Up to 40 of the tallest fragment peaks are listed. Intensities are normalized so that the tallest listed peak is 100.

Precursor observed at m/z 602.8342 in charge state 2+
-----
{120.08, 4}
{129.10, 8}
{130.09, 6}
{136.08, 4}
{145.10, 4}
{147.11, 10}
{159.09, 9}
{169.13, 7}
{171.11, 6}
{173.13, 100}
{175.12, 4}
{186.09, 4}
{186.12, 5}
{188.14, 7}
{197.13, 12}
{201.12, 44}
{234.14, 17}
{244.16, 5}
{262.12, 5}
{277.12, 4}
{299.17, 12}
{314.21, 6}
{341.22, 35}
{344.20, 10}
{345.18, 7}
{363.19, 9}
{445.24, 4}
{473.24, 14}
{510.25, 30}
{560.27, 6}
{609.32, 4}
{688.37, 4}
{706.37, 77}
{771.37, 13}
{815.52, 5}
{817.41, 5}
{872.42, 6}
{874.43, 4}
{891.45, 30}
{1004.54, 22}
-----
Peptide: SILGQPVFESK
Probability correct: 99%
Could also be: none found
Modified residues: none
Molecular formula: C55H89N13O17
Calculated monoisotopic mass: 1203.6499 Da
Intensity explained: 82%
Cleavages seen: 8 of 10
Protein match: GTPase IMAP family member 5 (GIMAP5, Q96F15)
Protein's organism: Homo sapiens
Order not shown by the fragments: S1-I2, G4-Q5
Fragment matches:
- imm F, 120.08
- y1-H2O, 129.10
- y1-NH3, 130.09
- y1, 147.11
- internal-PV-CO, 169.13
- internal-LG, 171.11
- a2, 173.13
- internal-GQ, 186.09
- internal-PV, 197.13
- b2, 201.12
- y2, 234.14
- internal-FE, 277.12
- internal-LGQ, 299.17
- b3, 314.21
- internal-PVF, 344.20
- y3-H2O, 345.18
- y3, 363.19
- internal-PVFE, 473.24
- y4, 510.25
- internal-PVFES, 560.27
- y5, 609.32
- y6-H2O, 688.37
- y6, 706.37
- y7-NH3, 817.41
- y8-NH3, 874.43
- y8, 891.45
- y9, 1004.54

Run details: This one is from Homo sapiens. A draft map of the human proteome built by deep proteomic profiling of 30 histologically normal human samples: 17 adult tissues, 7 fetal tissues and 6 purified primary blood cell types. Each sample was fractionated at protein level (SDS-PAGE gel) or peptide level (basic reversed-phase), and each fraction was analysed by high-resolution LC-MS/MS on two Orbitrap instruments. Conditions of this sample: clinical group: histologically normal; time: adult; material: CD8+ T cells; extract: basic reversed-phase peptide fractionation; method: basic reversed-phase fractionation, LTQ Orbitrap Elite; fraction: 17. Fragmentation used: HCD.